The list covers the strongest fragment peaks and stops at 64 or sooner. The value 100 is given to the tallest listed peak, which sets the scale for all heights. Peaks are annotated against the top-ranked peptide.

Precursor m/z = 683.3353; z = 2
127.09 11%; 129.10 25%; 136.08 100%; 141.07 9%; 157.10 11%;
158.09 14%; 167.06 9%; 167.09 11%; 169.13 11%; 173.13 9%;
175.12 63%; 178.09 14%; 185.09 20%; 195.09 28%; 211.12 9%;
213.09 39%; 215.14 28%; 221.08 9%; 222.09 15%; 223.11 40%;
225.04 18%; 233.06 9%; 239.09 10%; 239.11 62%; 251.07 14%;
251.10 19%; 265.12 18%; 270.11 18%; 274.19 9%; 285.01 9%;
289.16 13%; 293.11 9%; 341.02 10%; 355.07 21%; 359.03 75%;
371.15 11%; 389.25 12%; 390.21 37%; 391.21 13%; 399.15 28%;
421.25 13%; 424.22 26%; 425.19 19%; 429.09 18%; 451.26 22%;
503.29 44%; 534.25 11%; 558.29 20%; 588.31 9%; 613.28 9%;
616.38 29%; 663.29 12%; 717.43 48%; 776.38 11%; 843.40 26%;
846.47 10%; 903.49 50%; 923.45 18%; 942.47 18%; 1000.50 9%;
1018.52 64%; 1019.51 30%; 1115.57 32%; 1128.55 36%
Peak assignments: {"Y immonium": 136.08, "y10": 1018.52, "y1": 175.12, "y9": 903.49, "y7": 717.43, "y5": 503.29, "a2": 223.11, "int. PD": 213.09, "y4": 390.21, "y11": 1115.57, "y6": 616.38, "int. TL": 215.14, "int. PDGE": 399.15, "y11^2": 558.29, "int. SP": 185.09, "b2": 251.10, "int. PDG": 270.11, "y1-NH3": 158.09, "y3": 289.16, "int. SP-CO": 157.10, "y8": 846.47, "y10-H2O": 1000.50, "int. PDGETL": 613.28}
Candidate: YSPDGETLITGGR
How sure: 0.99
Competing matches: none close
Modified residues: none; Molecular formula: C58H92N16O22; Calculated mass: 1364.6572 Da; Precursor error: -0.8 ppm; Matched intensity: 51%; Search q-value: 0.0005; Source protein: WD-40 repeat-containing protein (GCM10007049_37540, A0A918QBU7); Location: 190-202; Neutral mass: 1364.656 Da

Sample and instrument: The peptides result from digestion with trypsin.